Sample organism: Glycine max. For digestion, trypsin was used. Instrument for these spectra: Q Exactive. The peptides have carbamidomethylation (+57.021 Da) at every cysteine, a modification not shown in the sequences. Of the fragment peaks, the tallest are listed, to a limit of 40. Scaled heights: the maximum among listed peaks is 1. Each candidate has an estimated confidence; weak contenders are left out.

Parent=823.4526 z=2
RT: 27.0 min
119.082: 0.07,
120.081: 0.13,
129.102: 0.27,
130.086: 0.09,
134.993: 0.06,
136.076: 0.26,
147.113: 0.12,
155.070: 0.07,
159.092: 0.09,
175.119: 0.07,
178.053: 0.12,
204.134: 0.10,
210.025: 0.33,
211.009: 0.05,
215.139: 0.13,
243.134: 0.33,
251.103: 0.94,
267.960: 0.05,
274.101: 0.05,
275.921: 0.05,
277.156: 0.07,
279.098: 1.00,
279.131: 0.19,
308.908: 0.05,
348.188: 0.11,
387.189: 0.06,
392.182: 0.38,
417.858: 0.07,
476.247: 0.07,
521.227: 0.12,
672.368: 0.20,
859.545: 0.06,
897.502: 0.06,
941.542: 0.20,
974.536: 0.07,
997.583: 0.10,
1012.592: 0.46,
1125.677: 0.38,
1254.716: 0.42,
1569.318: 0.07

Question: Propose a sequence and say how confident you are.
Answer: DYLEIALRPVQGSGK [0.99]

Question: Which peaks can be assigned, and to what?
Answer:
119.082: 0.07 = unknown,
120.081: 0.13 = unknown,
129.102: 0.27 = y1-H2O,
130.086: 0.09 = y1-NH3,
134.993: 0.06 = unknown,
136.076: 0.26 = Imm-Y,
147.113: 0.12 = y1,
155.070: 0.07 = unknown,
159.092: 0.09 = unknown,
175.119: 0.07 = unknown,
178.053: 0.12 = unknown,
204.134: 0.10 = y2,
210.025: 0.33 = unknown,
211.009: 0.05 = unknown,
215.139: 0.13 = int(LE-CO),
243.134: 0.33 = int(LE),
251.103: 0.94 = a2,
267.960: 0.05 = unknown,
274.101: 0.05 = unknown,
275.921: 0.05 = unknown,
277.156: 0.07 = int(YL),
279.098: 1.00 = b2,
279.131: 0.19 = unknown,
308.908: 0.05 = unknown,
348.188: 0.11 = y4,
387.189: 0.06 = unknown,
392.182: 0.38 = b3,
417.858: 0.07 = unknown,
476.247: 0.07 = y5,
521.227: 0.12 = b4,
672.368: 0.20 = y7,
859.545: 0.06 = unknown,
897.502: 0.06 = unknown,
941.542: 0.20 = unknown,
974.536: 0.07 = b8,
997.583: 0.10 = unknown,
1012.592: 0.46 = y10,
1125.677: 0.38 = y11,
1254.716: 0.42 = y12,
1569.318: 0.07 = unknown

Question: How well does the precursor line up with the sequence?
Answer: Compared with the calculated m/z (823.4490), the error amounts to +4.3 ppm.